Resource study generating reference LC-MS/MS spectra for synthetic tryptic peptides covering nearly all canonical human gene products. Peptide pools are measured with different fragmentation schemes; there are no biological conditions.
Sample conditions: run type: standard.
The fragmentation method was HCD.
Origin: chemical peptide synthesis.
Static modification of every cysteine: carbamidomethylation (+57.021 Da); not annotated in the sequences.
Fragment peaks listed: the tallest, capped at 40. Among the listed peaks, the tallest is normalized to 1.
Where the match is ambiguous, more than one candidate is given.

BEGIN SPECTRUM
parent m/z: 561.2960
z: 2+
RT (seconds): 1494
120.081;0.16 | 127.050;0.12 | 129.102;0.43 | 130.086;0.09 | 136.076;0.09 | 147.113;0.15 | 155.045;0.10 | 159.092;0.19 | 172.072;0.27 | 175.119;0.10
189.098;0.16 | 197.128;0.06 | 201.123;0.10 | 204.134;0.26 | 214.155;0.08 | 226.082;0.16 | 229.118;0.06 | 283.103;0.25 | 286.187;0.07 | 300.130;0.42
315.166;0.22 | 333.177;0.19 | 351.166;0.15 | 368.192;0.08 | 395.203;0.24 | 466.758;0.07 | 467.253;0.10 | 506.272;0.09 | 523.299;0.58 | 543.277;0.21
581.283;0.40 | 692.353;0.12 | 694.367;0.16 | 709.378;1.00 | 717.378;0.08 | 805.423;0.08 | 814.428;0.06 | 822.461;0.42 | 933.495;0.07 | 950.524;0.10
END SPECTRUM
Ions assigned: 147.113 y1 +K | 523.299 y4 +GYR | 709.378 y5 +W | 822.461 y6 +L | 950.524 y7 +Q | 172.072 b2 +GN | 300.130 b3 +Q | 129.102 y1-H2O | 130.086 y1-NH3 | 286.187 y2-NH3 | 506.272 y4-NH3 | 692.353 y5-NH3 | 933.495 y7-NH3 | 467.253 y7-NH3(2+) | 155.045 b2-NH3 | 283.103 b3-NH3 | 395.203 b4-H2O | 581.283 b5-H2O | 136.076 Imm-Y | 159.092 Imm-W
Match: GNQLWGYRK
Confidence: 99%
Mods: none
Elemental formula: C51H76N16O13
Calculated monoisotopic mass: 1120.5778 Da
Precursor error: -0.3 ppm
Bonds covered: 5 of 8
Measured neutral mass: 1120.577 Da
Order taken from the database: G1-N2, G6-R8